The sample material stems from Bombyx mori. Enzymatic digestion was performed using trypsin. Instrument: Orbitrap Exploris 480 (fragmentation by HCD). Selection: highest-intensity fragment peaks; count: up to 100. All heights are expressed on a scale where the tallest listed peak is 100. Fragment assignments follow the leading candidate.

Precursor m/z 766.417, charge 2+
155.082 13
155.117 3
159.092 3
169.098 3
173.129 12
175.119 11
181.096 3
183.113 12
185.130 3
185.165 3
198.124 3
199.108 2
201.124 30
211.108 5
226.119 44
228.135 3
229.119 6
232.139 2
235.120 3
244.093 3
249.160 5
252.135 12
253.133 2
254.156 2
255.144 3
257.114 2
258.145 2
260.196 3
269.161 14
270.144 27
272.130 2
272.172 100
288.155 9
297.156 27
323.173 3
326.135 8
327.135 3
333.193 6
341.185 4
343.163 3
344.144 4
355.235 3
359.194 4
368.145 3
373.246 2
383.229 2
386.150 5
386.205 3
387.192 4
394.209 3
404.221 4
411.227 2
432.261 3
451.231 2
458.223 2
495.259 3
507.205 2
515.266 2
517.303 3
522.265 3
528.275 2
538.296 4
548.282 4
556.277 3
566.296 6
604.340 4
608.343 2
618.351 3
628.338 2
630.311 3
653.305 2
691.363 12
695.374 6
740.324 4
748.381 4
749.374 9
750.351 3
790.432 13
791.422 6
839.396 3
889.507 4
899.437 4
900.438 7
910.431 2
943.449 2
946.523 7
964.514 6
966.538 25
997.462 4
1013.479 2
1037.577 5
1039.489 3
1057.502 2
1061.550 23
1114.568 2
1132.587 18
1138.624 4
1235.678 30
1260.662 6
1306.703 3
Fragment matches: y1 +R at 175.119, y2 +P at 272.172, y5 +LQD at 628.338, y8 +PQL at 966.538, y9 +A at 1037.577, y10 +T at 1138.624, y11 +P at 1235.678, y12 +A at 1306.703, b2 +PG at 155.082, b3 +A at 226.119, b4 +A at 297.156, b5 +P at 394.209, b6 +T at 495.259, b7 +A at 566.296, b13 at 1260.662, y2-NH3 at 255.144, b7-H2O at 548.282, a3 at 198.124, a4 at 269.161, a7 at 538.296, internal-AP at 169.098, internal-PT-H2O at 181.096, internal-PT at 199.108, internal-QD at 244.093, internal-APT-H2O at 252.135, internal-APT at 270.144, internal-AAPT at 341.185, internal-QLL at 355.235, internal-PTAPQL at 608.343, internal-PQLLQD at 695.374
Rank 1: PGAAPTAPQLLQDPR
Posterior probability: 99%
PTMs: none; Formula: C67H110N20O21; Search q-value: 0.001; Order not fixed by the main ion series: P1-G2, P8-L10, L11-D13